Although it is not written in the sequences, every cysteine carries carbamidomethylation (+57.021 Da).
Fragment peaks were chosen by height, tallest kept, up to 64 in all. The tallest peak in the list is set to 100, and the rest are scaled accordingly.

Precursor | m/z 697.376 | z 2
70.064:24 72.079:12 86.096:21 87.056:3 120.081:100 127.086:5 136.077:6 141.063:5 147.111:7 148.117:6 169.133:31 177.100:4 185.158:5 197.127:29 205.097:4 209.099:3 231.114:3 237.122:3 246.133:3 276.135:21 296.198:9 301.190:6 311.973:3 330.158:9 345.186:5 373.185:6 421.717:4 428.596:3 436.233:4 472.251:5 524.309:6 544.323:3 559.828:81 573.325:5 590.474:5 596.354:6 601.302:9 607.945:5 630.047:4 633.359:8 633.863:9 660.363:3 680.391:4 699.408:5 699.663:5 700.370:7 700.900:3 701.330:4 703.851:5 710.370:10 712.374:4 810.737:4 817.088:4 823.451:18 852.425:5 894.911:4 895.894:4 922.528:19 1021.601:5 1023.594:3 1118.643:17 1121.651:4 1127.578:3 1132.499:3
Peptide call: AGFPVVLDATYLK
Confidence in the match: 90%
Mods: none
Elemental formula: C67H104N14O18
Calculated mass: 1392.7653 Da
Backbone bonds with an ion: 8 of 12
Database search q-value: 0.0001
Measured neutral mass: 1392.737 Da
Stretches of unproven order: A1-G2, D8-A9, T10-L12
Fragment ions:
y1 147.111
y4 524.309
y6 710.370
y7 823.451
y8 922.528
y9 1021.601
y10 1118.643
y10 2+ 559.828
y11 2+ 633.359
b3 276.135
b4 373.185
b5 472.251
int(PV-CO) 169.133
int(GF-CO) 177.100
int(PV) 197.127
int(GF) 205.097
int(PVV) 296.198
imm. P 70.064
imm. V 72.079
imm. L/I 86.096
imm. F 120.081
imm. Y 136.077
y11 2+ M+1 633.863

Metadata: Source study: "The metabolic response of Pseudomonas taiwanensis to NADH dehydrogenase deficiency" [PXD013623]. Material from Pseudomonas taiwanensis was analysed. Sample conditions: strain: VLB120; material: cells. Proteins were proteolysed with trypsin. Measurements were performed with 6550 iFunnel Q-TOF LC/MS as the instrument.